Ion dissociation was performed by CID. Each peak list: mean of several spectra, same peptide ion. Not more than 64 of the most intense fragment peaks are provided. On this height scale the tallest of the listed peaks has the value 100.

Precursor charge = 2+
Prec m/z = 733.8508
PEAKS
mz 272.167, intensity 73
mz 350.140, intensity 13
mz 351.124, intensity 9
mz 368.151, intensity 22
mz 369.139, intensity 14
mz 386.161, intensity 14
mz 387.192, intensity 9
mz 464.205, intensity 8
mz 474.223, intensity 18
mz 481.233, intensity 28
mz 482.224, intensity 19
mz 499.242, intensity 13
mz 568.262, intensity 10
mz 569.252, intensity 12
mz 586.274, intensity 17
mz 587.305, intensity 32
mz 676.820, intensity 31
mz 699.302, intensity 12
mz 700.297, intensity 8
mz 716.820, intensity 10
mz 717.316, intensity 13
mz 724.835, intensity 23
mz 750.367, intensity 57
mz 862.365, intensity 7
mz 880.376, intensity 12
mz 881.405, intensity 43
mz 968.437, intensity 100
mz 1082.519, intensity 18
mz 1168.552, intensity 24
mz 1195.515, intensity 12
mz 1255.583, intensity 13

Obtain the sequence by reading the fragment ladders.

Precursor m/z 733.8508, charge 2+, neutral mass 1465.687 Da.

In the y series, reading runs from the C-terminus and begins at water plus a proton (19.018):
y2 272.167: +253.149 = possibly P + R (order not shown)
y3 387.192: +115.025 = D
y4 474.223: +87.031 = S
y5 587.305: +113.082 = L/I
y6 750.367: +163.062 = Y
y7 881.405: +131.038 = M
y8 968.437: +87.032 = S
y10 1168.552: +200.115 = possibly L/I + S, or T + V (order not shown)
y11 1255.583: +87.031 = S
Last y ion to whole peptide (MH+): 211.11 = possibly N + P (order not shown)

The b ions, taken from the N-terminus, build up from a proton (1.007):
b? 386.161: +385.154 = unidentified residues
b? 499.242: +113.081 = L/I
b? 586.274: +87.032 = S
b? 717.316: +131.042 = M
b? 880.376: +163.060 = Y
b? 1195.515: +315.139 = possibly E + W (order not shown)
Last b ion to whole peptide (MH+, less water): 253.17 = possibly P + R (order not shown)

The complement of y 1168.552 lies 87.01 from b 386.161: S

So far the sequence reads [211.11]SSLSMYLSD[253.149], with masses in place of the unread parts. Read L as L or I.

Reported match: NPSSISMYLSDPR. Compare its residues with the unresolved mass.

NP weighs 211.096, for the gap of 211.11.
PR weighs 253.154, for the gap of 253.149.
The peptide's calculated mass is 1465.687 Da.

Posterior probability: 0.99
Labelled peaks:
968.437	y(8)
272.167	y(2)
750.367	y(6)
881.405	y(7)
587.305	y(5)
676.820	y(12)^2
481.233	b(5)-H2O
1168.552	y(10)
724.835	parent-H2O^2
368.151	b(4)-H2O
482.224	b(5)-NH3
474.223	y(4)
586.274	b(6)
386.161	b(4)
369.139	b(4)-NH3
1255.583	y(11)
499.242	b(5)
717.316	b(7)
569.252	b(6)-NH3
699.302	b(7)-H2O
1195.515	b(11)
880.376	b(8)
568.262	b(6)-H2O
387.192	y(3)
700.297	b(7)-H2O 13C
862.365	b(8)-H2O